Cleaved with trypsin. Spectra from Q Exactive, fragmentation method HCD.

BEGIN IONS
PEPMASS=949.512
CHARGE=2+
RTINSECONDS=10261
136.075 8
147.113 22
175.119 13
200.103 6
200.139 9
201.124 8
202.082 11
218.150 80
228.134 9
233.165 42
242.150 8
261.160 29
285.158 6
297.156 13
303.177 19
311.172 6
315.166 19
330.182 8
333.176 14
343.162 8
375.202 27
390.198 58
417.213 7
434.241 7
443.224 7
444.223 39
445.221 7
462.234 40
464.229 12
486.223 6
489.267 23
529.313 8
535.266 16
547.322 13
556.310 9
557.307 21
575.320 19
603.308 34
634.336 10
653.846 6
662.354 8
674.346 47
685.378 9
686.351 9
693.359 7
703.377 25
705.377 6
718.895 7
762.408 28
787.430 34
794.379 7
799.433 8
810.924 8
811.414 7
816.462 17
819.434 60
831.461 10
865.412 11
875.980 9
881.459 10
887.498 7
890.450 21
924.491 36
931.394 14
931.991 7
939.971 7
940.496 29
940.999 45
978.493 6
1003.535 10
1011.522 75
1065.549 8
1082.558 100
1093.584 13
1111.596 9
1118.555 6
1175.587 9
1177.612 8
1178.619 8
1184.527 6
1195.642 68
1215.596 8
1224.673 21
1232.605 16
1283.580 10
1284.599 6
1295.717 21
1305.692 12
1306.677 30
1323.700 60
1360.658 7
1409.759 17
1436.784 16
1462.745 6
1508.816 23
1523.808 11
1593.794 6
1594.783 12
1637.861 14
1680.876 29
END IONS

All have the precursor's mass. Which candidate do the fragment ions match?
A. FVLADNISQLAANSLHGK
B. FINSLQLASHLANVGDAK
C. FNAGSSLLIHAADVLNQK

B.

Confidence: 99%
Peak identities:
- 147.113: y1
- 200.139: y2-H2O
- 201.124: y2-NH3
- 202.082: int(NS)
- 218.150: y2
- 228.134: int(IN)
- 233.165: a2
- 242.150: int(LQ)
- 261.160: b2
- 285.158: int(ANV)
- 315.166: y3-H2O
- 333.176: y3
- 343.162: int(VGDA)
- 375.202: b3
- 390.198: y4
- 434.241: a4
- 443.224: int(NSLQ)
- 444.223: b4-H2O
- 462.234: b4
- 489.267: y5
- 547.322: a5
- 557.307: b5-H2O
- 575.320: b5
- 603.308: y6
- 653.846: y13-NH3++
- 662.354: y13++
- 674.346: y7
- 686.351: b6-NH3
- 703.377: b6
- 705.377: b13++
- 718.895: y14++
- 762.408: y15++
- 787.430: y8
- 799.433: b7-NH3
- 810.924: y16-NH3++
- 816.462: b7
- 819.434: y16++
- 875.980: y17++
- 887.498: b8
- 924.491: y9
- 940.496: precursor-H2O++
- 940.999: precursor-NH3++
- 1011.522: y10
- 1082.558: y11
- 1093.584: b10-H2O
- 1111.596: b10
- 1178.619: y12-NH3
- 1195.642: y12
- 1224.673: b11
- 1295.717: b12
- 1305.692: y13-H2O
- 1306.677: y13-NH3
- 1323.700: y13
- 1409.759: b13
- 1436.784: y14
- 1508.816: b14
- 1523.808: y15
- 1637.861: y16
- 1680.876: b16